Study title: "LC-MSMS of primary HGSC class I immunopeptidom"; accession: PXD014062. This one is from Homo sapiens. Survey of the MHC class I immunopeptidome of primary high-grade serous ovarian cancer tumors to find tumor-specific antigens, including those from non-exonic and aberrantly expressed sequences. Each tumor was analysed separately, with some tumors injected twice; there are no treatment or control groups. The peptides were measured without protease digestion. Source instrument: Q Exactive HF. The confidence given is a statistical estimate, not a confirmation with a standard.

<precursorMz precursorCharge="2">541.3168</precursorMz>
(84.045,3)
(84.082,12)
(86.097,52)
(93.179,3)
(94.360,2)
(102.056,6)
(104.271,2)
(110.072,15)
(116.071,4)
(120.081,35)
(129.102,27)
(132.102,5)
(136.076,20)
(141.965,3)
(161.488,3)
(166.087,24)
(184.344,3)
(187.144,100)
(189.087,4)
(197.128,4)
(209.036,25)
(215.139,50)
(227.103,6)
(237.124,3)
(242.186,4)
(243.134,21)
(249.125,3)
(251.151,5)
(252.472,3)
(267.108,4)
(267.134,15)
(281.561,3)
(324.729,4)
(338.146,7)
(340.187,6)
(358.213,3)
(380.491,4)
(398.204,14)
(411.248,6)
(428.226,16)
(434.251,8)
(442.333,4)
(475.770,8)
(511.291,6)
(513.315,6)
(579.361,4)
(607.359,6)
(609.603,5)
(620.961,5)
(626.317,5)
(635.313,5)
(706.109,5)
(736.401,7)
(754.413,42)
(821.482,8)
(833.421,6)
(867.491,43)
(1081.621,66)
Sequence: TIIKDIHEL (99%)
PTMs: none
Error: +1.1 ppm
Share of listed intensity explained: 64%
Backbone bonds with an ion: 7 of 8
From protein: Bifunctional 3'-phosphoadenosine 5'-phosphosulfate synthase 2 (PAPSS2, O95340)
Location: 219-227
Peak labels:
ion	m/z
y1	132.102
y3	398.204
y4	511.291
y5	626.317
y6	754.413
y7	867.491
y7++	434.251
b2	215.139
b7	821.482
b7++	411.248
b8++	475.770
y2-H2O	243.134
y6-H2O	736.401
b2-H2O	197.128
a2	187.144
precursor	1081.621
int(IK)	242.186
int(IH)	251.151
int(HE)	267.108
immonium E-H2O	84.045
immonium K-NH3	84.082
immonium L/I	86.097
immonium E	102.056
immonium H	110.072